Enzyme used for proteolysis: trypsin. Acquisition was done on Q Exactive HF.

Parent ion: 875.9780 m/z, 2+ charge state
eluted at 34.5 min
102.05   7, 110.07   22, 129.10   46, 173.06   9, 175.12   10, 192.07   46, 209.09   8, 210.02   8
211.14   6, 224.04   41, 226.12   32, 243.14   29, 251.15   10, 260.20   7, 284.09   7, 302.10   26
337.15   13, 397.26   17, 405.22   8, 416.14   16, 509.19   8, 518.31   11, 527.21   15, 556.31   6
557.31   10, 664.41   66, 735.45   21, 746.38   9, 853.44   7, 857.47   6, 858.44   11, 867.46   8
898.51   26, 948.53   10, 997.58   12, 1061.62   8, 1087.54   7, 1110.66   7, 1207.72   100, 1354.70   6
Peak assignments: y2 +LK (260.20), y3 +H (397.26), y6 +PGL (664.41), y7 +A (735.45), y8 +Y (898.51), y9 +V (997.58), y10 +L (1110.66), y11 +P (1207.72), b2 +DG (173.06), b3 +E (302.10), b4 +N (416.14), b8 (853.44), b10 +YA (1087.54), b13 +PGL (1354.70), b14++ +H (746.38), y1-H2O (129.10), b3-H2O (284.09), b5-NH3 (527.21), precursor-NH3++ (867.46), internal PL (211.14), internal APG (226.12), internal NK (243.14), internal LH (251.15), internal PGLH (405.22), internal PGLHL (518.31), imm E (102.05), imm H (110.07)
First choice: DGENKPLVYAPGLHLK
Probability correct: 0.99
Competing matches: -
Mods: none | Elemental formula: C80H127N21O23 | Monoisotopic mass: 1749.9414 Da | Mass error: +0.0 ppm | Matched intensity: 74% | Backbone bonds with an ion: 11 of 15 | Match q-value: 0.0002 | Precursor neutral mass: 1749.941 Da